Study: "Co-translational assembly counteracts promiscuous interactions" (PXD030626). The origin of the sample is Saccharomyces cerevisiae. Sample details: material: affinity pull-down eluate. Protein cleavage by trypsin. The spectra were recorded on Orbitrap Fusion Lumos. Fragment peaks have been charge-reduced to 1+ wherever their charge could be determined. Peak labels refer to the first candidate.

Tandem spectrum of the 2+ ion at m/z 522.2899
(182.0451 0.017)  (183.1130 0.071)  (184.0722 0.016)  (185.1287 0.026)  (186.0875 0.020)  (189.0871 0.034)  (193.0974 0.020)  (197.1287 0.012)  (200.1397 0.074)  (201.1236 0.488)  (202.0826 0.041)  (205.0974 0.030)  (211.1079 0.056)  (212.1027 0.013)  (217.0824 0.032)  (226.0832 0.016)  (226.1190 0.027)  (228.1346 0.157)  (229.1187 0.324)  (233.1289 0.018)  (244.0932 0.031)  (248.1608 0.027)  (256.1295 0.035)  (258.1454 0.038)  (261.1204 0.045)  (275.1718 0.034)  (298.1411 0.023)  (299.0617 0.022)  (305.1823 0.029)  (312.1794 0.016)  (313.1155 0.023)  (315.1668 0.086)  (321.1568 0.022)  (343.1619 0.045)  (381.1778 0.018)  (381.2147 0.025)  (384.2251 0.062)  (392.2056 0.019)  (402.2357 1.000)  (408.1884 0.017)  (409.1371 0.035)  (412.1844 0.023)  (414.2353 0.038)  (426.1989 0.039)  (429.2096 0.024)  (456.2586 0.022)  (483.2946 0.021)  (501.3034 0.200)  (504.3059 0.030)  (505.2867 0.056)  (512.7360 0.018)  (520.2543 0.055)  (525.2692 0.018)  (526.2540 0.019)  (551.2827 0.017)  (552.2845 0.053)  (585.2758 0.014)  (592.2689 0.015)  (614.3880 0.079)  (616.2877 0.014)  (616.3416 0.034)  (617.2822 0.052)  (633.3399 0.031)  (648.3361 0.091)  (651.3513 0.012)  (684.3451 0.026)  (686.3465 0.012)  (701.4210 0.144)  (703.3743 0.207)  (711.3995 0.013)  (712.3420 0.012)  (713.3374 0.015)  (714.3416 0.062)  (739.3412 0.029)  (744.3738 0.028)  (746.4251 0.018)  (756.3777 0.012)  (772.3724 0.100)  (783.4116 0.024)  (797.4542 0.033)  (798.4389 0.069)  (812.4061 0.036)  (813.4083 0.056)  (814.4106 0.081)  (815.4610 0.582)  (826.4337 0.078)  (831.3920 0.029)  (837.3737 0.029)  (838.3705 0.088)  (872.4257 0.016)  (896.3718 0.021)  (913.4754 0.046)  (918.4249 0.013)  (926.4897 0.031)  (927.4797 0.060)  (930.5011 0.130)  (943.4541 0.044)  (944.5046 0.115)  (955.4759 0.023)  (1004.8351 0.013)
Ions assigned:
248.1608,y2 +TK
305.1823,y3 +G
402.2357,y4 +P
501.3034,y5 +V
614.3880,y6 +L
701.4210,y7 +S
815.4610,y8 +N
944.5046,y9 +E
229.1187,b2 +VE
343.1619,b3 +N
384.2251,y4-H2O
483.2946,y5-H2O
797.4542,y8-H2O
798.4389,y8-NH3
926.4897,y9-H2O
927.4797,y9-NH3
211.1079,b2-H2O
412.1844,b4-H2O
525.2692,b5-H2O
526.2540,b5-NH3
201.1236,a2
315.1668,a3
184.0722,int(NS-H2O)
197.1287,int(VP)
202.0826,int(NS)
226.0832,int(EN-H2O)
244.0932,int(EN)
256.1295,int(PGT)
414.2353,int(NSLV)
Best match: VENSLVPGTK
Confidence: confident
Formula: C45H78N12O16
Error: -0.6 ppm
Matched intensity: 58%
Bonds covered: 8 of 9
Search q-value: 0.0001
Protein's organism: Saccharomyces cerevisiae
Observed mass: 1042.565 Da
Order not fixed by the main ion series: T9-K10